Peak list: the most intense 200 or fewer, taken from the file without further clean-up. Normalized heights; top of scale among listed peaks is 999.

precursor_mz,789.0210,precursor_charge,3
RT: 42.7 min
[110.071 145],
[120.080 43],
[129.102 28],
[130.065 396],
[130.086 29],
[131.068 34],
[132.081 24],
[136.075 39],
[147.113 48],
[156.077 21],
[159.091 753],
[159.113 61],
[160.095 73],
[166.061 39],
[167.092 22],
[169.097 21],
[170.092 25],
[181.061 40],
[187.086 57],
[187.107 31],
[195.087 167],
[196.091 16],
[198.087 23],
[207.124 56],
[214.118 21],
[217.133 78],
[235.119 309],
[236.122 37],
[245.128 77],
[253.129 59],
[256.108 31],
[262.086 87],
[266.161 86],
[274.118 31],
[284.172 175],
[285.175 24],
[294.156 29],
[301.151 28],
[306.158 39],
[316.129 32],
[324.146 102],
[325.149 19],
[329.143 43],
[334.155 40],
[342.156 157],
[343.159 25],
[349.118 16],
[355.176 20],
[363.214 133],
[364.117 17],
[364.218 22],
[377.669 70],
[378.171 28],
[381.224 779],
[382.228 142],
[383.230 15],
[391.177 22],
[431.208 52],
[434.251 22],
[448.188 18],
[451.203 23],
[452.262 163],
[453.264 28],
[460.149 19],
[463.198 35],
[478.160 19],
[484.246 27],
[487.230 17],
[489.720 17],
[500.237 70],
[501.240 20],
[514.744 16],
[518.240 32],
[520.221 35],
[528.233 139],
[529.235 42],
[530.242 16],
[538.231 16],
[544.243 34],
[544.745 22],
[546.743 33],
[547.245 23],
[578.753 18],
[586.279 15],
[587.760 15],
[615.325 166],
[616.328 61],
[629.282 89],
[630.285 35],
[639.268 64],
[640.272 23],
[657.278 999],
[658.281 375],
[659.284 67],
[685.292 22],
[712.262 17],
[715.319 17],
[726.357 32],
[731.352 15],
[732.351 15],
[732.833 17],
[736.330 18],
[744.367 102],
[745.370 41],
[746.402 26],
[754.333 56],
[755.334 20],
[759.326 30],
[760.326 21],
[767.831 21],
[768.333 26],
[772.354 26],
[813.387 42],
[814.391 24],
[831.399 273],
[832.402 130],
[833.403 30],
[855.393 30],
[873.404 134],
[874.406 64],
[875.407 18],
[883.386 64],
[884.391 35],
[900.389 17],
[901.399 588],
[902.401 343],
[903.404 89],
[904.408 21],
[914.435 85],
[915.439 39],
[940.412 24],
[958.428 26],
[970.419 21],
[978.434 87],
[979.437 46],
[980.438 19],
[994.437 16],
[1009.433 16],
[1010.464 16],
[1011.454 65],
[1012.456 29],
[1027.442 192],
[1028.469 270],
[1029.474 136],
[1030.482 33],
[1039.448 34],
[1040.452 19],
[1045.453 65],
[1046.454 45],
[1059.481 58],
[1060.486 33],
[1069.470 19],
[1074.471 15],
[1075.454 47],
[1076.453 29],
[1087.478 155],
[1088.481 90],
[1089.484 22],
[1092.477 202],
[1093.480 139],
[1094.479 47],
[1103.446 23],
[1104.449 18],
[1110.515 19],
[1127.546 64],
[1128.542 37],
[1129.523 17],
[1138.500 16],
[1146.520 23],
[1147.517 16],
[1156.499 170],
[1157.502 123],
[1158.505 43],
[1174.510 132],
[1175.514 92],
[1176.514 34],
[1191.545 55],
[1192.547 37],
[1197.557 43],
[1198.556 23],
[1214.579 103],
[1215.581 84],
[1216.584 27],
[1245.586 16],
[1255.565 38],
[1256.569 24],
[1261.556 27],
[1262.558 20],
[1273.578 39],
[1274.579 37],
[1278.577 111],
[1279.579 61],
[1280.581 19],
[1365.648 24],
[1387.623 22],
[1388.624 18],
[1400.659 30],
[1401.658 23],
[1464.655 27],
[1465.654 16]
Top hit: HGFWEPFWSVNM(+15.99)SEYAPHK - 0.99
PTMs: oxidation on M12; Precursor error: -0.4 ppm; Explained intensity: 84%; Bond coverage: 17 of 18; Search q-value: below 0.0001; Neutral mass: 2364.041 Da
Fragment assignments:
- b5, 657.278
- y3, 381.224
- Imm-W, 159.091
- b7, 901.399
- b5 13C, 658.281
- b7 13C, 902.401
- int(PH), 235.119
- y7, 831.399
- y9, 1092.477
- y2, 284.172
- b9-H2O, 1156.499
- b2, 195.087
- y5, 615.325
- y4, 452.262
- b3, 342.156
- b8, 1087.478
- Imm-H, 110.071
- y3 13C, 382.228
- b4, 528.233
- y9 13C, 1093.480
- a7, 873.404
- y3-H2O, 363.214
- b9, 1174.510
- y7 13C, 832.402
- b9-H2O 13C, 1157.502
- y11, 1278.577
- y11-CH4SO, 1214.579
- b3-H2O, 324.146
- y6, 744.367
- b9 13C, 1175.514
- b8 13C, 1088.481
- a5, 629.282
- b7 13C2, 903.404
- y8, 978.434
- int(NM(+15.99)), 262.086
- y2-H2O, 266.161
- y8-CH4SO, 914.435
- y11-CH4SO 13C, 1215.581
- int(PF-CO), 217.133
- int(PF), 245.128
- Imm-W 13C, 160.095
- a4, 500.237
- b6 2+, 377.669
- b5 13C2, 659.284
- a7 13C, 874.406
- b7-H2O, 883.386
- y10-CH4SO, 1127.546
- b5-H2O, 639.268
- y5 13C, 616.328
- int(SV-CO), 159.113
- y11 13C, 1279.579
- a8, 1059.481
- int(PH-CO), 207.124
- b6, 754.333
- y10, 1191.545
- int(PFW), 431.208
- y1, 147.113
- y9 13C2, 1094.479
- y9-NH3, 1075.454
- y8 13C, 979.437
- b5 2+, 329.143
- Imm-F, 120.080
- b9-H2O 13C2, 1158.505
- b4 13C, 529.235
- y7-H2O, 813.387
- y6 13C, 745.370
- int(FW), 334.155
- b10, 1273.578
- Imm-Y, 136.075
- y8-CH4SO 13C, 915.439
- int(APH), 306.158
- b10-H2O, 1255.565
- y10 13C, 1192.547
- y10-CH4SO 13C, 1128.542
- int(PH) 13C, 236.122
- b10 13C, 1274.579
- b7-H2O 13C, 884.391
- int(FWE), 463.198
- int(GFWE), 520.221
- a5 13C, 630.285
- b8 2+, 544.243
- b9 13C2, 1176.514
- a8 13C, 1060.486
- y9 2+, 546.743
- y6-H2O, 726.357
- int(PFWS), 518.240
- int(WE), 316.129
- int(WS), 274.118
- int(SV), 187.107
- int(WS-H2O), 256.108
- y7 13C2, 833.403
- y12-CH4SO, 1400.659
- y9-NH3 13C, 1076.453
- y1-NH3, 130.086
- y4 13C, 453.264
- y1-H2O, 129.102
- int(SVN), 301.151
- b6 2+ 13C, 378.171
- y11-NH3, 1261.556
- y12, 1464.655
- y11-CH4SO 13C2, 1216.584
- b12 2+ 13C, 768.333
- b3 13C, 343.159
- y7-H2O 13C, 814.391
- b10-H2O 13C, 1256.569
- y2 13C, 285.175
- y12-CH4SO 13C, 1401.658
- y9 2+ 13C, 547.245
- b7 2+, 451.203
- a9, 1146.520
- b5-H2O 13C, 640.272
- b8 2+ 13C, 544.745
- y4-H2O, 434.251
- b11, 1387.623
- int(GFW), 391.177
- b8 13C2, 1089.484
- y3-H2O 13C, 364.218
- a2, 167.092
- int(VN), 214.118
- int(AP), 169.097
- b12 2+, 767.831
- b7 13C3, 904.408
- a4 13C, 501.240
- b6 13C, 755.334
- y11-NH3 13C, 1262.558
- int(NM(+15.99)SE), 478.160
- y11 13C2, 1280.581
- b8-H2O, 1069.470
- b3-H2O 13C, 325.149
- y8 13C2, 980.438
- a7 13C2, 875.407
- b9-H2O 2+, 578.753
- b11 13C, 1388.624
- int(SVNM(+15.99)), 448.188
- y8 2+, 489.720
- y12 2+, 732.833
- int(WSVN), 487.230
- int(M(+15.99)SE), 364.117
- y12 13C, 1465.654
- y9-CH4SO 2+, 514.744
- b2 13C, 196.091
- y9-NH3 2+, 538.231
- a9 13C, 1147.517
- a10, 1245.586
- b4 13C2, 530.242
- int(NM(+15.99)S), 349.118
- y3 13C2, 383.230
- b9 2+, 587.760
- int(PFWSVN), 731.352
- y9-H2O, 1074.471

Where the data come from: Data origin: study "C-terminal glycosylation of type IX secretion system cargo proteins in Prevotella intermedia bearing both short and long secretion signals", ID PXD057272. Origin (species): Prevotella intermedia ATCC 25611 = DSM 20706. Recorded for this sample: strain: ATCC 25611; medium: brain-heart infusion and tryptic soy broth with hemin, vitamin K and cysteine; time: 24 h growth. Peptides were produced with trypsin as the protease. The mass spectrometer used for acquisition was Orbitrap Fusion Lumos.